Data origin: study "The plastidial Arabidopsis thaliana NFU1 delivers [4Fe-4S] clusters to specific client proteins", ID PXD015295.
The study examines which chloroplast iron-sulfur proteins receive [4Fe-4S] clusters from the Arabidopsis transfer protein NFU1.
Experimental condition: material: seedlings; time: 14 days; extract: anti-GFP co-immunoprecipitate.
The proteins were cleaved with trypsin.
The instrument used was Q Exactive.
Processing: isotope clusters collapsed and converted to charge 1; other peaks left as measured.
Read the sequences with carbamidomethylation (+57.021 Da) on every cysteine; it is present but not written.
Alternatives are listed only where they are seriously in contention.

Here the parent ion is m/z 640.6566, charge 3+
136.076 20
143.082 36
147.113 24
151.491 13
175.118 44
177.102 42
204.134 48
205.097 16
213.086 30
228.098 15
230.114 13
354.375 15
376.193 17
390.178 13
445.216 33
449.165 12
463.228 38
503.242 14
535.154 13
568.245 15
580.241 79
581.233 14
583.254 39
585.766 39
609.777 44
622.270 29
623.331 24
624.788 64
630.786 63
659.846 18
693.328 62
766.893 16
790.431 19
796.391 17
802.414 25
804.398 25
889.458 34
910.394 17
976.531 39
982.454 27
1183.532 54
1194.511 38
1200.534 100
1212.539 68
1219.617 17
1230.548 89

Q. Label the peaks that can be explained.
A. 147.113 y1 | 790.431 y7 | 976.531 y9 | 1219.617 y11 | 659.846 y12(2+) | 766.893 y14(2+) | 802.414 y15(2+) | 143.082 b2 | 230.114 b3

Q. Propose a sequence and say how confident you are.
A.
  AASSAVDVNESVTSEKPTK - 0.99